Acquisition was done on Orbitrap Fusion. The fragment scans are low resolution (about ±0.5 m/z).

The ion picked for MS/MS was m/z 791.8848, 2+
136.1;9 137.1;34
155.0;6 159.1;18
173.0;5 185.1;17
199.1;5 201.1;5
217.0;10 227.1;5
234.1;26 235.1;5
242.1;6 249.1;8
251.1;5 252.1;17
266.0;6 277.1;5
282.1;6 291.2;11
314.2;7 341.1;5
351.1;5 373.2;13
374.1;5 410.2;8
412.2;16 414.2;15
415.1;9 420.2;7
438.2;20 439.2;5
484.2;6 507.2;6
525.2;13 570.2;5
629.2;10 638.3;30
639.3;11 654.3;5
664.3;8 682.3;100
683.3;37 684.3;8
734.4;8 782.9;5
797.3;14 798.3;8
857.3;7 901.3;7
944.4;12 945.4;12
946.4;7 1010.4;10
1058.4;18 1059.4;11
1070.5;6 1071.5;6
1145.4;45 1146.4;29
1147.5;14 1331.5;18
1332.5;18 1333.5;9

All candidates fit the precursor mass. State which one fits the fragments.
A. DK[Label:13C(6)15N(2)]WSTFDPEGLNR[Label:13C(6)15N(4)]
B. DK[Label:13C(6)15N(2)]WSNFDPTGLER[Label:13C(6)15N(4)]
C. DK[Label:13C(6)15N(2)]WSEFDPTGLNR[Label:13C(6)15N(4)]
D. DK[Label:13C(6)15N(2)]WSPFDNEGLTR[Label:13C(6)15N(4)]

It's B: DK[Label:13C(6)15N(2)]WSNFDPTGLER[Label:13C(6)15N(4)]. b and y ions with a match: 9 for A, 15 for B, 13 for C and 8 for D.

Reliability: 0.99
Identified fragments: [(185.1, "y1+"), (314.2, "y2+"), (484.2, "y4+"), (682.3, "y6+"), (797.3, "y7+"), (944.4, "y8+"), (1058.4, "y9+"), (1145.4, "y10+"), (1331.5, "y11+"), (734.4, "y12++"), (252.1, "b2+"), (438.2, "b3+"), (525.2, "b4+"), (639.3, "b5+"), (901.3, "b7+"), (664.3, "y6-H2O+"), (234.1, "b2-H2O+"), (420.2, "b3-H2O+"), (507.2, "b4-H2O+"), (1071.5, "a9+"), (410.2, "a3+ or y3-NH3+"), (782.9, "parent-H2O++"), (159.1, "Imm-W"), (439.2, "b3+ iso1"), (683.3, "y6+ iso1"), (798.3, "y7+ iso1"), (1059.4, "y9+ iso1"), (1146.4, "y10+ iso1"), (1332.5, "y11+ iso1")]